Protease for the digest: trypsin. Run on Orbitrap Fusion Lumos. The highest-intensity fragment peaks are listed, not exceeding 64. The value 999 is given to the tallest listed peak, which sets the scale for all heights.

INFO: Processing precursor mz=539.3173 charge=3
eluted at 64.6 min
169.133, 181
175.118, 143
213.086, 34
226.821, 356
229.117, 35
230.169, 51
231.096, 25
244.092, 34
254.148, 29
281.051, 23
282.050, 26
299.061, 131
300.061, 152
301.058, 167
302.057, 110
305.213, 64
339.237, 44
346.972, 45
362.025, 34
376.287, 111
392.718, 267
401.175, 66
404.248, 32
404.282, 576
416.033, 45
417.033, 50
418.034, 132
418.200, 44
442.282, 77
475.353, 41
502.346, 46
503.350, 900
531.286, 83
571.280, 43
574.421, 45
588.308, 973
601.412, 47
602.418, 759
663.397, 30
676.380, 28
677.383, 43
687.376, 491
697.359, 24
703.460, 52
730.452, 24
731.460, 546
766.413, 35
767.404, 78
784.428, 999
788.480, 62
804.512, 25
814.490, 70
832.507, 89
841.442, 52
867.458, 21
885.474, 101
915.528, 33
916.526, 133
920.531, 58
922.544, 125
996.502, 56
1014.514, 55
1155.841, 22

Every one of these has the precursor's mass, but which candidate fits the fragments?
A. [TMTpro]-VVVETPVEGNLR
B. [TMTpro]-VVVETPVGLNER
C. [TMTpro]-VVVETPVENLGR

Answer: B

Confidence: 0.99
Annotation: 175.118 = y1, 418.200 = y3, 531.286 = y4, 588.308 = y5, 687.376 = y6, 784.428 = y7, 392.718 = y7 2+, 885.474 = y8, 1014.514 = y9, 404.282 = b1, 503.350 = b2, 602.418 = b3, 731.460 = b4, 832.507 = b5, 401.175 = y3-NH3, 571.280 = y5-NH3, 766.413 = y7-H2O, 767.404 = y7-NH3, 867.458 = y8-H2O, 996.502 = y9-H2O, 814.490 = b5-H2O, 376.287 = a1, 475.353 = a2, 574.421 = a3, 703.460 = a4, 804.512 = a5, 213.086 = int(ET-H2O), 229.117 = int(VE), 231.096 = int(ET), 244.092 = int(NE), 254.148 = int(PVG), 305.213 = tag ion